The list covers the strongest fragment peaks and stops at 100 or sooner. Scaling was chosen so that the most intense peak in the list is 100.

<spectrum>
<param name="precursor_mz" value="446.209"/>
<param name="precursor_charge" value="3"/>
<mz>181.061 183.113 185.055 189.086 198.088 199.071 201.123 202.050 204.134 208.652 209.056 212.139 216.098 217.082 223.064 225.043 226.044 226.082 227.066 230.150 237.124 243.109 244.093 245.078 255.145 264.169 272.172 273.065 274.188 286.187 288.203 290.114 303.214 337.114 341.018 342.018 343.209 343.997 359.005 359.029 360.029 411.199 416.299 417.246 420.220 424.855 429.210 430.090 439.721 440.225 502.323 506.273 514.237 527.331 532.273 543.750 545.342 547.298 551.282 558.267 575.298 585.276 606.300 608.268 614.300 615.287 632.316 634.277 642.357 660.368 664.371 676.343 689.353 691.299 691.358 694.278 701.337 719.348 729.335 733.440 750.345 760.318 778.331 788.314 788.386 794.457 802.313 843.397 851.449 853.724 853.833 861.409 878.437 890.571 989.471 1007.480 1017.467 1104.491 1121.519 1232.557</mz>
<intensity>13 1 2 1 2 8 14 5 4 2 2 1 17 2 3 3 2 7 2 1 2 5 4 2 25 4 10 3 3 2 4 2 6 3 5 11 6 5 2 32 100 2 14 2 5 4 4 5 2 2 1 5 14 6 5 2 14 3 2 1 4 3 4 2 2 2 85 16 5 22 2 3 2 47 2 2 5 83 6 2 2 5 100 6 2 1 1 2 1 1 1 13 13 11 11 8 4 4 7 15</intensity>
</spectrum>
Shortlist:
1) SQNEW(+31.99)DELRK (prob. 0.90)
Mods: dioxidation on W5 | Calculated mass: 1335.6055 Da | Bonds covered: 7 of 9 | Protein match: Nucleoporin NUP82 (NUP82, P40368) | Protein's organism: Saccharomyces cerevisiae | Order not shown by the fragments: S1-Q2, R9-K10
Assignments: 198.088 [b2-H2O] | 199.071 [b2-NH3] | 208.652 [y3^2] | 216.098 [b2] | 264.169 [y4-H2O^2] | 286.187 [y2-NH3] | 303.214 [y2] | 416.299 [y3] | 439.721 [y6^2] | 440.225 [y6^2 isotope] | 527.331 [y4-H2O] | 545.342 [y4] | 642.357 [y5-H2O] | 660.368 [y5] | 861.409 [y6-NH3] | 878.437 [y6] | 989.471 [y7-H2O] | 1007.480 [y7] | 1104.491 [y8-NH3] | 1121.519 [y8] | 1232.557 [y9-NH3]

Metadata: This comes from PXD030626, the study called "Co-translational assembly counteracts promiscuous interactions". The sample originates from Saccharomyces cerevisiae. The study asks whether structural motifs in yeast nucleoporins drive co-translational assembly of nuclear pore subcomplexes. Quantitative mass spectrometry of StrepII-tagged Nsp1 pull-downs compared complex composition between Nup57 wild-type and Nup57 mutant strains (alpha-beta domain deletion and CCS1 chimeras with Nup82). Sample details: material: affinity pull-down eluate. Digest: trypsin. The instrument was Orbitrap Fusion Lumos. The software merged each recognised isotope cluster into one peak at charge 1.